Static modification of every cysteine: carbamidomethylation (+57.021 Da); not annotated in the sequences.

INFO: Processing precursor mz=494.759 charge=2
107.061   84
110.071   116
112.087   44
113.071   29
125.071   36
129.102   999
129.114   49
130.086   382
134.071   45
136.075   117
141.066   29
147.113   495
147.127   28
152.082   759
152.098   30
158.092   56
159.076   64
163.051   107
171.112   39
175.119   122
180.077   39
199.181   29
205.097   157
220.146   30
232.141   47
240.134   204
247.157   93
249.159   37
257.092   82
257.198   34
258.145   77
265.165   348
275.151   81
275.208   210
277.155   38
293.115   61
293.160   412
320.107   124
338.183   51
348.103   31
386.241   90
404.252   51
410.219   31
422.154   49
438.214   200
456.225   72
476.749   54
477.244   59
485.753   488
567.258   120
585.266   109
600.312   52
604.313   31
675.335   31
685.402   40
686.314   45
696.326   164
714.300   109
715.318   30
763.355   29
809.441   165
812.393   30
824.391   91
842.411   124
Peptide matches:
#1 (+42.01)-HLYEEKK - 0.75
#2 another sequence or form - 0.25
Peak assignments: immonium H 110.07 | y1-H2O 129.10 | y1-NH3 130.09 | immonium Y 136.08 | y1 147.11 | a1 152.08 | b1 180.08 | int. LY-CO 249.16 | y2-H2O 257.20 | y4-H2O 2+ 258.15 | a2 265.17 | b2-H2O 275.15 | y2 275.21 | int. LY 277.16 | int. YE 293.12 | b2 293.16 | y3-H2O 386.24 | y3 404.25 | int. YEE 422.15 | b3-H2O 438.21 | b3 456.23 | precursor-H2O 2+ 485.75 | b4-H2O 567.26 | b4 585.27 | a5 686.31 | b5 714.30 | y6 809.44 | b6-H2O 824.39 | b6 842.41

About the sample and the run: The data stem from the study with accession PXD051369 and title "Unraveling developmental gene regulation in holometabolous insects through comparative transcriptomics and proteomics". organism=Bombyx mori. The sample: material: whole animal; time: egg, freshly laid (white); stage: egg. Digest: trypsin. The measurements used Orbitrap Exploris 480 as the mass spectrometer and HCD for fragmentation.